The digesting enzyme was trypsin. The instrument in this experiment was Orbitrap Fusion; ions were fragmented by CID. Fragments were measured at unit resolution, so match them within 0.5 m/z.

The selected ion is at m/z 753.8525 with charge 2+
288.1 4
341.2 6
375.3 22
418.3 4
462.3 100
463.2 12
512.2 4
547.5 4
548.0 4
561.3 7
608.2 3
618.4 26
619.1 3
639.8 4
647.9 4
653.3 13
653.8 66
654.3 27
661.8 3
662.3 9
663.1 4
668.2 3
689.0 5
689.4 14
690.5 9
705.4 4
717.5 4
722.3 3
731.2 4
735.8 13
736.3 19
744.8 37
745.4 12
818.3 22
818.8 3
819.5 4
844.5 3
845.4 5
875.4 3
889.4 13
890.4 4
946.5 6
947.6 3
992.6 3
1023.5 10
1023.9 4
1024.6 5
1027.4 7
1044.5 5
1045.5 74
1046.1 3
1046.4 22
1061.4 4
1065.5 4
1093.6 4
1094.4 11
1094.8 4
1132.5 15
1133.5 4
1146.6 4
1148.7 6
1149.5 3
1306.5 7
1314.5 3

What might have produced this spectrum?
- (fo)-VGSSSDQEAGVSSLR (90%)

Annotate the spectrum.
288.1 y2
341.2 b4-H2O
375.3 y3
418.3 a5
462.3 y4
463.2 y4 iso1
618.4 y6
661.8 y13++
689.4 y7
744.8 precursor-H2O++
818.3 b8
889.4 b9
890.4 b9 iso1
1027.4 b11-H2O
1044.5 y10-NH3
1045.5 b11
1061.4 y10
1132.5 b12
1133.5 b12 iso1
1148.7 y11
1149.5 y11 iso1
1314.5 b14-H2O

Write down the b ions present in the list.
b8, b9, b11 and b12.